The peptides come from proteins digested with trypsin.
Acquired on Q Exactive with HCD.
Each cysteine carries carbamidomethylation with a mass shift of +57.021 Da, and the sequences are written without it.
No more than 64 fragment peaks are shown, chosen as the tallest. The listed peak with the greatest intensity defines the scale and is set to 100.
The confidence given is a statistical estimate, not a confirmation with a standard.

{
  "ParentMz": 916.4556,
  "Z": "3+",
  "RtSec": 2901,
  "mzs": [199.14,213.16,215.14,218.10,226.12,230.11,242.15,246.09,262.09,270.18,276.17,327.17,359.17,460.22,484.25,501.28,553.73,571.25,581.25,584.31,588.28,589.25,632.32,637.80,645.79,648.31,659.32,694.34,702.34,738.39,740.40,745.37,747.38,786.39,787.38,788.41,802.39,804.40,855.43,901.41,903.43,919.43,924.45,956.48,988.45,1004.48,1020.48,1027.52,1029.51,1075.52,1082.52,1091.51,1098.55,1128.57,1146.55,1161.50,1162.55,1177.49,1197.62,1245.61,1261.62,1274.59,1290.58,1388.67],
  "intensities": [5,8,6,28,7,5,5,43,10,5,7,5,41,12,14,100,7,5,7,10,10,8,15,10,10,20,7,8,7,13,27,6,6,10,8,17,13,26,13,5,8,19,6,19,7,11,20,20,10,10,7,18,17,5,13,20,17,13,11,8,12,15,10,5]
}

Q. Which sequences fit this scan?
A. NMITGAAQMDGAILVVAATDGVM(+15.99)PQTR (confident, 99%)

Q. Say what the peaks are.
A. y4 (501.28) | b2 (246.09) | b3 (359.17) | a2 (218.10) | y7-CH4SO (740.40) | y7 (804.40) | y10-CH4SO (1027.52) | y5 (648.31) | y9 (1020.48) | b12 (1161.50) | y9-CH4SO (956.48) | y8 (919.43) | y10 (1091.51) | y11 (1162.55) | y11-CH4SO (1098.55) | b13 (1274.59) | y4-NH3 (484.25) | y8-CH4SO (855.43) | b4 (460.22) | y12 (1261.62) | y12-CH4SO (1197.62) | b6 (588.28) | y5-CH4SO (584.31) | y7-H2O (786.39) | int(LV) (213.16) | b8 (787.38) | y2 (276.17) | b7 (659.32) | int(PQ) (226.12) | int(IT) (215.14) | y6 (747.38) | b6-NH3 (571.25) | int(QT) (230.11) | int(GAI) (242.15) | int(VV) (199.14) | int(VVA) (270.18) | int(PQT) (327.17) | y8-H2O (901.41)

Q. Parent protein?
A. Elongation factor Tu (tuf, B5Y989, Coprothermobacter proteolyticus), residues 91 to 117.

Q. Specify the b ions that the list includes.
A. b2, b3, b4, b6, b7, b8, b12 and b13.